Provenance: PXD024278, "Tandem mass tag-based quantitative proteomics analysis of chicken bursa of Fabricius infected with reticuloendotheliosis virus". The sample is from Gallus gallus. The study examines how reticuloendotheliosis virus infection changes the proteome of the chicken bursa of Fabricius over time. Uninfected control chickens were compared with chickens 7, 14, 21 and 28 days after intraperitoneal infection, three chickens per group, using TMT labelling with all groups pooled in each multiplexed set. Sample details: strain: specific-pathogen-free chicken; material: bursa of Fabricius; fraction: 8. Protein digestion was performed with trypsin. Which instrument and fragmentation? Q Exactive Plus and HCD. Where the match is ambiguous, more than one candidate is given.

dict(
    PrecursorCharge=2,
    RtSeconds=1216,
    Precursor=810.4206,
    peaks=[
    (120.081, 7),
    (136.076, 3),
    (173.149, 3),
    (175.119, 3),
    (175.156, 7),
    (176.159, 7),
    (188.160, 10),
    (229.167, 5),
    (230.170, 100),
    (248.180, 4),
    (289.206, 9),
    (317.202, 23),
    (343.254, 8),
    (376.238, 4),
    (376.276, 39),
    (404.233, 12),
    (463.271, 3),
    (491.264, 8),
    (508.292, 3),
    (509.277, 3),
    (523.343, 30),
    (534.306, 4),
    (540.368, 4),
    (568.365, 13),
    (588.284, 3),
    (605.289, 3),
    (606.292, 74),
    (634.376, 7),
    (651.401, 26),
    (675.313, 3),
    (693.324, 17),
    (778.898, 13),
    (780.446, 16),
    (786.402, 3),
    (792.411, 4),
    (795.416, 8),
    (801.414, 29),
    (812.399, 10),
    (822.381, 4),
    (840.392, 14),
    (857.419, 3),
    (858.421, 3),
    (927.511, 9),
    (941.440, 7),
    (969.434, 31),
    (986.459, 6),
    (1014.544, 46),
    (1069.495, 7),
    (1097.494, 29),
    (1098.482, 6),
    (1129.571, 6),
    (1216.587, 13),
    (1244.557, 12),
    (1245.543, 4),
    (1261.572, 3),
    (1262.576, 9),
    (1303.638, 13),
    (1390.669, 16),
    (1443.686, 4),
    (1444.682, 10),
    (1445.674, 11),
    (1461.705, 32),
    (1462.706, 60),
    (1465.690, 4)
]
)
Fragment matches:
  376.276 y(1)
  523.343 y(2)
  651.401 y(3)
  780.446 y(4)
  927.511 y(5)
  1014.544 y(6)
  1129.571 y(7)
  1303.638 y(9)
  317.202 b(1)
  404.233 b(2)
  491.264 b(3)
  606.292 b(4)
  693.324 b(5)
  840.392 b(6)
  969.434 b(7)
  1097.494 b(8)
  1244.557 b(9)
  634.376 y(3)-NH3
  588.284 b(4)-H2O
  675.313 b(5)-H2O
  822.381 b(6)-H2O
  289.206 a(1)
  376.238 a(2)
  463.271 a(3)
  812.399 a(6)
  941.440 a(7)
  1069.495 a(8)
  801.414 p-H2O^2+
  120.081 immonium F
  230.170 whole tag
Candidates:
#1 [TMT6plex]-SSSDSFEQFK[TMT6plex] (high)
Modifications: a TMT 6/10/11-plex tag on the N-terminus and a TMT 6/10/11-plex tag on K10 | Calculated mass: 1618.8244 Da | Precursor mass error: +1.4 ppm | Share of listed intensity explained: 67% | Source protein: Bromodomain containing 4 (BRD4, A0A8V0XER3) | Position in protein: 1218-1227 | Protein's organism: Gallus gallus